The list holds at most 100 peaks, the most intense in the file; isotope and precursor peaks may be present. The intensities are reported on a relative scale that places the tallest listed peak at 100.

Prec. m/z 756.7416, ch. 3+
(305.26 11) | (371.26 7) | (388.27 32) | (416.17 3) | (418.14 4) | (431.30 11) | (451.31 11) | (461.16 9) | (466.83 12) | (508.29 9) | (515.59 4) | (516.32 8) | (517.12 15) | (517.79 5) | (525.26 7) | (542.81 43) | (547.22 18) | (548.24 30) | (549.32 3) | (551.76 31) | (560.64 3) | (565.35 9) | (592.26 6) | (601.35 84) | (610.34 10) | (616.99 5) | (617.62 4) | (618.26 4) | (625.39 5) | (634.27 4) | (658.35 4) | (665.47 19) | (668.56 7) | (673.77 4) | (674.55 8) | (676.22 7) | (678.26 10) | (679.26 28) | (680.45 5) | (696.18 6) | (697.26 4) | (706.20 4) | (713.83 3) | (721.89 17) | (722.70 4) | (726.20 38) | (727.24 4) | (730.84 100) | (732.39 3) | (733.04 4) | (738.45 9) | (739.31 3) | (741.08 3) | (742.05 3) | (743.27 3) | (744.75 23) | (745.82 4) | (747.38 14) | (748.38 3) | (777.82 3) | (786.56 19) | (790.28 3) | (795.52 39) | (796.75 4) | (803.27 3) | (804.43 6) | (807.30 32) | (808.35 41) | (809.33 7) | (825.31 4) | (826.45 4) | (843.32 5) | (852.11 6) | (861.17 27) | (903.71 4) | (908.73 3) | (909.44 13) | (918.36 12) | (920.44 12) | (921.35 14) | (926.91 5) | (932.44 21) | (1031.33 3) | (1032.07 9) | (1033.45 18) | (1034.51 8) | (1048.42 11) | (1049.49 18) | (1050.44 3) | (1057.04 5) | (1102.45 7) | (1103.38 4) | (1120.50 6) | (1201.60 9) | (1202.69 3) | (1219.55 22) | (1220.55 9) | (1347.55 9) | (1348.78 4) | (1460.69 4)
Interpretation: [+304.2071]-LEEAGGATSVQIEMN[-17.0265]K[+304.2071]
Est. probability: 70%
Close rivals: nothing close
Neutral mass: 2267.203 Da
Identified fragments:
| m/z | ion |
|---|---|
| 730.84 | b12^2+ |
| 601.35 | b10-18^2+ |
| 808.35 | y4 |
| 795.52 | b13^2+ |
| 551.76 | b9-18^2+ |
| 548.24 | y2 |
| 679.26 | y3 |
| 861.17 | b14^2+ or y14^2+ |
| 1219.55 | b10 |
| 932.44 | b7 |
| 786.56 | b13-18^2+ |
| 665.47 | b11-18^2+ |
| 1049.49 | y6 |
| 1033.45 | b8 |
| 547.22 | b2 |
| 721.89 | b12-18^2+ |
| 517.12 | b8^2+ |
| 747.38 | b4 |
| 921.35 | y5 |
| 909.44 | b15^2+ |
| 466.83 | b7^2+ |
| 431.30 | b6^2+ |
| 451.31 | y1 |
| 610.34 | b10^2+ |
| 1220.55 | b10 13C |
| 508.29 | b8-18^2+ |
| 461.16 | y5^2+ |
| 1347.55 | b11 |
| 1034.51 | b8 13C |
| 1102.45 | b9-18 |
| 809.33 | y4 13C |
| 676.22 | b3 |
| 1120.50 | b9 |
| 804.43 | b5 |
| 843.32 | b6-18 |
| 680.45 | y3 13C |
| 618.26 | y8^2+ |
| 1103.38 | b9-18 13C |
| 658.35 | b3-18 |
| 733.04 | y11^2+ |
| 418.14 | b1 |
| 1460.69 | b12 |
| 790.28 | y4-18 |
| 549.32 | y2 13C |
| 748.38 | b4 13C |
| 1050.44 | y6 13C |

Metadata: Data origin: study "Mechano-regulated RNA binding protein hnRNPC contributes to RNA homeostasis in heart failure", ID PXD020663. The analysed material came from Homo sapiens. Digestion protease: trypsin. Instrument = Orbitrap Fusion Lumos; fragmentation = CID. The fragment scans are low resolution (about ±0.5 m/z).